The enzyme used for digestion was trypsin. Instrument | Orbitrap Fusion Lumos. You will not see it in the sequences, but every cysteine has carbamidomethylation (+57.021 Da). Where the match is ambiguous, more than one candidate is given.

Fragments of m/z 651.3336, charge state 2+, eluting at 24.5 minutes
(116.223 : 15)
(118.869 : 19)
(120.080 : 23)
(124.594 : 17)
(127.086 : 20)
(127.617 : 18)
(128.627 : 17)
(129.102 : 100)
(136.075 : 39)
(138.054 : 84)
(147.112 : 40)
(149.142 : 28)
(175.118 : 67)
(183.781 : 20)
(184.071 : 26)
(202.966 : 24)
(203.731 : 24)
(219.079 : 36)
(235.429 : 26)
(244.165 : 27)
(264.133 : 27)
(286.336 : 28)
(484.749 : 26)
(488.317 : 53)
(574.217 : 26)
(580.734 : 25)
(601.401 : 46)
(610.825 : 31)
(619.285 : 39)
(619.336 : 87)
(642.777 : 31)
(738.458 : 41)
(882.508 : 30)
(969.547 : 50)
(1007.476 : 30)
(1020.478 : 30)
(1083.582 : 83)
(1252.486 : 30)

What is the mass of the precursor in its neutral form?
Evaluating 2 × (m/z − 1.00728) gives 1300.653 Da.

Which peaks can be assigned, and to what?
{"y1": 175.118, "y4": 488.317, "y5": 601.401, "y6": 738.458, "y8": 882.508, "y9": 969.547, "y10": 1083.582, "b2": 219.079, "parent-CH4SO++": 619.336}

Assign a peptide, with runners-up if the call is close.
AM(ox)NSGSHLTVLR, 99%

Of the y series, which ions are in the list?
y1, y4, y5, y6, y8, y9 and y10.